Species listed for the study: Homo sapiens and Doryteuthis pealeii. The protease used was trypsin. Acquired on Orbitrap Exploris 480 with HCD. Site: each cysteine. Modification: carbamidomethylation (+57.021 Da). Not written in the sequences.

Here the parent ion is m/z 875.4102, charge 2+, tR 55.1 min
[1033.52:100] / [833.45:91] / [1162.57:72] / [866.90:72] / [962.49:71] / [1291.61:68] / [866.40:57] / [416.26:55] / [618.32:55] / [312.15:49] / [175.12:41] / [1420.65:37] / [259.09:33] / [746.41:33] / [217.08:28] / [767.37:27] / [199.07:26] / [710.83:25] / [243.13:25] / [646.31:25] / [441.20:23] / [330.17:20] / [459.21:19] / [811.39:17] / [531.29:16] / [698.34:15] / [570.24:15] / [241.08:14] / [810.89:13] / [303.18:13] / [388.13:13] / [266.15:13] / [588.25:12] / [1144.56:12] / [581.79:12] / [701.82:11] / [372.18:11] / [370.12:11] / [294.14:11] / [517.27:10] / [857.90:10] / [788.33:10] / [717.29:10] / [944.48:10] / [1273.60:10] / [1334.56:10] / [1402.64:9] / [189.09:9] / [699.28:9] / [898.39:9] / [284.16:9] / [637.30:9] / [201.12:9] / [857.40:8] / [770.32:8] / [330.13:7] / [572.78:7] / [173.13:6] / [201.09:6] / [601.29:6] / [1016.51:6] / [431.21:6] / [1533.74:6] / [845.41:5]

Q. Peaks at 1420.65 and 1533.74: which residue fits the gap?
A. Measured gap 113.09 versus residue mass 113.08: a match to leucine or isoleucine (L/I).

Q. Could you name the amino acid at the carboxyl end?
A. R, arginine.

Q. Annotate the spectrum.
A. y9 at 1033.52 | y7 at 833.45 | y10 at 1162.57 | precursor-H2O^2+ isotope at 866.90 | y8 at 962.49 | y11 at 1291.61 | precursor-H2O^2+ at 866.40 | y3 at 416.26 | y5 at 618.32 | b3-H2O at 312.15 | y1 at 175.12 | y12 at 1420.65 | internal-EE at 259.09 | y6 at 746.41 | b2 at 217.08 | y13^2+ at 767.37 | b2-H2O at 199.07 | y12^2+ at 710.83 | internal-LE at 243.13 | y11^2+ at 646.31 | b4-H2O at 441.20 | b3 at 330.17 | b4 at 459.21 | y14^2+ isotope at 811.39 | y4 at 531.29 | b5-H2O at 570.24 | internal-EE-H2O at 241.08 | y14^2+ at 810.89 | y2 at 303.18 | internal-EEE at 388.13 | b5 at 588.25 | y10-H2O at 1144.56 | y10^2+ at 581.79 | y12-H2O^2+ at 701.82 | internal-LEE at 372.18 | internal-EEE-H2O at 370.12 | y9^2+ at 517.27 | b7 at 788.33 | b6 at 717.29 | y8-H2O at 944.48 | y11-H2O at 1273.60 | b12 at 1334.56 | y12-H2O at 1402.64 | a2 at 189.09 | b6-H2O at 699.28 | y11-H2O^2+ at 637.30 | internal-SL at 201.12 | b7-H2O at 770.32 | internal-EEA at 330.13 | y10-H2O^2+ at 572.78 | internal-SL-CO at 173.13 | internal-EA at 201.09 | y5-NH3 at 601.29 | y9-NH3 at 1016.51 | a4 at 431.21 | y13 at 1533.74

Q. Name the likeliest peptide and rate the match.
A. ESLEEEAESKSDLQR
Certainty: 0.99

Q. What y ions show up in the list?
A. y1, y2, y3, y4, y5, y6, y7, y8, y9, y10, y11, y12, y13 and y14.

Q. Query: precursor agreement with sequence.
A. The calculated value is m/z 875.4105, and the resulting error is -0.3 ppm.

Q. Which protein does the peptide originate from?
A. Myosin heavy chain isoform C (MYH, G4V4Y8, Doryteuthis pealeii), residues 1345 to 1359 (not unique: other genes encoding it, 1).